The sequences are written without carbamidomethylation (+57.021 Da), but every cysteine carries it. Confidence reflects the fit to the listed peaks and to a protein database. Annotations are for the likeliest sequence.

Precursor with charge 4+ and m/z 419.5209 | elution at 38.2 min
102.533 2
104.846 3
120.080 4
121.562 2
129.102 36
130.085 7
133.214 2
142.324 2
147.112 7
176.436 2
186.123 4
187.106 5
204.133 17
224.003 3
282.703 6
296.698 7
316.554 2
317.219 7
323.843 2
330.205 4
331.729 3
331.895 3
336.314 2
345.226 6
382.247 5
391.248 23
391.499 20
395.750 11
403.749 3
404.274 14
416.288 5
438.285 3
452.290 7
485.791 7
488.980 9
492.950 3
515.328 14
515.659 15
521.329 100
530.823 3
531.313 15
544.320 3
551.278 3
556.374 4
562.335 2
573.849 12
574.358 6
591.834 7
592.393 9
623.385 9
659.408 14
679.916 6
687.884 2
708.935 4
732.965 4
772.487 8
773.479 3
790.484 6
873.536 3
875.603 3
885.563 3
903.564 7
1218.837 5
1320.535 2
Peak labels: y1 +K at 147.112; y2 +G at 204.133; y3 +I at 317.219; y4 +V at 416.288; y5 +D at 531.313; y6 +K at 659.408; y6^2+ at 330.205; y7 +I at 772.487; y8 +T at 873.536; y9^2+ +P at 485.791; y13^2+ at 732.965; y13^3+ at 488.980; y14^3+ +P at 521.329; y14^4+ at 391.248; b5 at 592.393; b5^2+ at 296.698; b8 +IPT at 903.564; b8^2+ at 452.290; b12^2+ at 679.916; y1-H2O at 129.102; y1-NH3 at 130.085; y2-H2O at 186.123; y2-NH3 at 187.106; b8-H2O at 885.563; y14^4+ isotope at 391.499
Shortlist:
1. IPKRPIPTIKDVIGK 99%
Molecular formula: C78H139N21O19 | Theoretical neutral mass: 1674.0556 Da | From protein: Dihydropyrimidine dehydrogenase [NADP(+)] (DPYD, Q12882) | Residues the ladder does not order: K3-P5

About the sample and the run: In terms of species, the sample is from Homo sapiens. Fragmentation method: HCD.